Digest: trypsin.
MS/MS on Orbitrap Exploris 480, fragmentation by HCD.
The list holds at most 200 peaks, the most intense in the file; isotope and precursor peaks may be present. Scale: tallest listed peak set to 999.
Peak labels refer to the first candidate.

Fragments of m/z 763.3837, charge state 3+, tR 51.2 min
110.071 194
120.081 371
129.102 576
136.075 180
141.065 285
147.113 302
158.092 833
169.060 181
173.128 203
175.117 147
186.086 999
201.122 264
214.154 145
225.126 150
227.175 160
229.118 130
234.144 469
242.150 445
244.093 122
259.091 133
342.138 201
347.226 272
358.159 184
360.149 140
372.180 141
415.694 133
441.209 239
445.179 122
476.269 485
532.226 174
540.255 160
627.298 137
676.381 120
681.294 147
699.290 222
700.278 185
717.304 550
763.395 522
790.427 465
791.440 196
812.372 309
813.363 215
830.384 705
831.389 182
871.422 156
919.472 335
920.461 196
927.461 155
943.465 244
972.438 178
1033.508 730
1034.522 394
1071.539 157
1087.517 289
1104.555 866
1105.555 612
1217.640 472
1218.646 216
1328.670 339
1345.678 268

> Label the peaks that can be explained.
y1 at 147.113, y2 at 234.144, y3 at 347.226, y4 at 476.269, y6 at 676.381, y7 at 790.427, y8 at 919.472, y9 at 1033.508, y10 at 1104.555, y11 at 1217.640, y12 at 1345.678, b2 at 186.086, b4 at 360.149, b7 at 717.304, b8 at 830.384, b9 at 943.465, b10 at 1071.539, y1-H2O at 129.102, y10-NH3 at 1087.517, y12-NH3 at 1328.670, b2-NH3 at 169.060, b4-H2O at 342.138, b5-H2O at 441.209, b7-H2O at 699.290, b7-NH3 at 700.278, b8-H2O at 812.372, b8-NH3 at 813.363, a2 at 158.092, internal SI-CO at 173.128, internal SI at 201.122, internal IQ-CO at 214.154, internal II at 227.175, internal VE at 229.118, internal IQ at 242.150, internal NE at 244.093, internal EE at 259.091, internal VEE at 358.159, b8 isotope at 831.389, y10 isotope at 1105.555, y11 isotope at 1218.646

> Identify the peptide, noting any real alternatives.
- NASSVEEIIQIANENSIELSK, 0.90

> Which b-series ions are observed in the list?
b2, b4, b7, b8, b9 and b10.

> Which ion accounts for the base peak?
m/z 186.086 is assigned as b2, that is, the first 2 residues (NA), charge 1+.